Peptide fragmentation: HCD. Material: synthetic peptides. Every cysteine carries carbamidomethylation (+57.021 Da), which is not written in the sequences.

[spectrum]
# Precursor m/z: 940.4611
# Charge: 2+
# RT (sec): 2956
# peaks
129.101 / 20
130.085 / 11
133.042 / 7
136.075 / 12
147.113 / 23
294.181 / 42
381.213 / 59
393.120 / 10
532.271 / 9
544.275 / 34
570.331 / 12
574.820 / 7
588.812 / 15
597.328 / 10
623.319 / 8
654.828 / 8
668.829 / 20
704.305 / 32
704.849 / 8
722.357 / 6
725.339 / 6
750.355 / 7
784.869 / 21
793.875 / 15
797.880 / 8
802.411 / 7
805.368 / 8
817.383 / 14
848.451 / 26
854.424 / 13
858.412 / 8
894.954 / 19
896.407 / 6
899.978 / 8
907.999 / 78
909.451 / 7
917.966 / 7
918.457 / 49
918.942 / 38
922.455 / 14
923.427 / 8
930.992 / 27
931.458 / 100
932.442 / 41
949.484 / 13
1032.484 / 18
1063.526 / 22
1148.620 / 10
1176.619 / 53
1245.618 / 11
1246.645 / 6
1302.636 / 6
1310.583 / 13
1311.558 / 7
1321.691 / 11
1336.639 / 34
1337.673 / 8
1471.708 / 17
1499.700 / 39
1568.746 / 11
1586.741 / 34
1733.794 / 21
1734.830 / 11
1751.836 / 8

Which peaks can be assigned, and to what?
y1: 147.113
y2: 294.181
y3: 381.213
y4: 544.275
y5: 704.305
y6: 817.383
y8: 1032.484
y10: 1310.583
y12²⁺: 797.880
y13²⁺: 854.424
b5: 570.331
b7: 848.451
b8: 949.484
b9: 1063.526
b9²⁺: 532.271
b10: 1176.619
b10²⁺: 588.812
b11: 1336.639
b11²⁺: 668.829
b12: 1499.700
b12²⁺: 750.355
b13: 1586.741
b13²⁺: 793.875
b14: 1733.794
y1-H2O: 129.101
y1-NH3: 130.085
y11-NH3²⁺: 725.339
b13-H2O: 1568.746
b13-H2O²⁺: 784.869
b14-H2O²⁺: 858.412
a10: 1148.620
a12: 1471.708
precursor-H2O²⁺: 931.458
immonium C(cam): 133.042
immonium Y: 136.075

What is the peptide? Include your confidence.
TALQRFMTNLCYSFK
How sure: 99%

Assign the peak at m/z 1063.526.
At m/z 1063.526 the ion is b9, which denotes the first 9 residues (TALQRFMTN), charge 1+.

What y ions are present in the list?
y1, y2, y3, y4, y5, y6, y8, y10, y12 and y13.